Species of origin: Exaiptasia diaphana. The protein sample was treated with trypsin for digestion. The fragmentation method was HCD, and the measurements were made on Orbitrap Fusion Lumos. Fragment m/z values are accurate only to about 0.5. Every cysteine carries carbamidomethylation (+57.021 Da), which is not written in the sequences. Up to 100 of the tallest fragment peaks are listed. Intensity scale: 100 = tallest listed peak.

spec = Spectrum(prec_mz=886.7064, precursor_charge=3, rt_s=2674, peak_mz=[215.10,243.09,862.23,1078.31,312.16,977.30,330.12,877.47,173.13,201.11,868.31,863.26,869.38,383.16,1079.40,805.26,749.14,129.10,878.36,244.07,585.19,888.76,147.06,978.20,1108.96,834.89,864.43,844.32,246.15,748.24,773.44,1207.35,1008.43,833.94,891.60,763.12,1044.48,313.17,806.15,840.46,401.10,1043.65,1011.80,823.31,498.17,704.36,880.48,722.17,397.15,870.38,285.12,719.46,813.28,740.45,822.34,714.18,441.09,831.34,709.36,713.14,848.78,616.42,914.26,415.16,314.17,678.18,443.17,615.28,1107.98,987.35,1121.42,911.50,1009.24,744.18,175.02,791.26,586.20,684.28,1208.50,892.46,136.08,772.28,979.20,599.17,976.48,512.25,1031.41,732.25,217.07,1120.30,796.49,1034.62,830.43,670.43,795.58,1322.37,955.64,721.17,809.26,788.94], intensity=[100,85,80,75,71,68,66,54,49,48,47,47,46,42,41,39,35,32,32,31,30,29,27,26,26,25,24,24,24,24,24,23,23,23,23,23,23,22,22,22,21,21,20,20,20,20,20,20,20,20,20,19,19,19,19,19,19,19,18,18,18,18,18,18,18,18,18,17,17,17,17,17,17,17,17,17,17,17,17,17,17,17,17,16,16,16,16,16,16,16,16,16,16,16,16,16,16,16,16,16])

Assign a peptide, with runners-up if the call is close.
LESIEASM[Oxidation]NETDDETDGGYSDHVK
ID confidence: almost certain

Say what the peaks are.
{"y1-H2O": 129.10, "immonium Y": 136.08, "y1": 147.06, "a2": 215.10, "b2": 243.09, "y2": 246.15, "b3": 330.12, "y3": 383.16, "a4": 415.16, "b4": 443.17, "y4": 498.17, "y5": 585.19, "a6": 615.28, "y13^2": 719.46, "y6": 748.24, "b14^2": 791.26, "y7": 805.26, "y7 isotope": 806.15, "y8-H2O": 844.32, "y8": 862.23, "y8 isotope": 863.26, "y16^2": 891.60, "y9": 977.30, "y9 isotope": 978.20, "y18^2": 1008.43, "y10": 1078.31, "y10 isotope": 1079.40, "b10": 1120.30, "y11 or b22^2": 1207.35, "y12": 1322.37}

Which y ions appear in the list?
y1, y2, y3, y4, y5, y6, y7, y8, y9, y10, y12, y13, y16 and y18.